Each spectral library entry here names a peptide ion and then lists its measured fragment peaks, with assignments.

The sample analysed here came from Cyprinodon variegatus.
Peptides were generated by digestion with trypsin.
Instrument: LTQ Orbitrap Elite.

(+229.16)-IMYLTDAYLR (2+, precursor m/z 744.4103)
• (230.170 100) (intact tag)
• (255.249 92)
• (522.304 70) (y4)
• (253.242 60)
• (255.261 54)
• (175.119 49) (y1)
• (1332.698 48)
• (637.360 48) (b3)
• (966.516 48) (b6)
• (343.255 45) (b1)
• (136.076 40) (immonium Y)
• (315.259 32) (a1)
• (257.255 30)
• (257.268 26)
• (474.295 25) (b2)
• (750.441 24) (b4)
• (259.262 24)
• (1145.564 23) (y9)
• (1330.680 21)
• (295.111 19)
• (261.269 18)
• (267.116 15)
• (271.176 13) (y2-NH3)
• (288.119 12) (int. TDA)
• (249.160 11)
• (429.089 10)
• (235.108 10)
• (158.093 10) (y1-NH3)
• (1258.649 9)
• (851.462 9) (y7)
• (1014.522 8) (y8)
• (120.081 8)
• (609.363 8) (a3)
• (434.240 7) (y3-NH3)
• (1334.683 7)
• (1219.680 7)
• (738.378 7) (y6)
• (186.153 7)
• (173.150 7)
• (1222.579 6)
• (217.082 6)
• (277.155 6)
• (1159.490 6)
• (207.113 6)
• (505.273 6) (y4-NH3)
• (408.196 6) (int. MYL)
• (761.457 6)
• (301.188 6)
• (493.230 5) (int. YLTD)
• (1115.248 5)
• (229.167 5)
• (1038.548 5)
• (1395.831 5)
• (1203.438 5)
• (1297.887 5)
• (564.266 5)
• (1338.166 5)
• (1102.522 5)
• (312.156 5)
• (912.421 5)
• (1205.425 5)
• (837.419 5)
• (901.483 5)
• (844.002 4)
Assignment confidence: high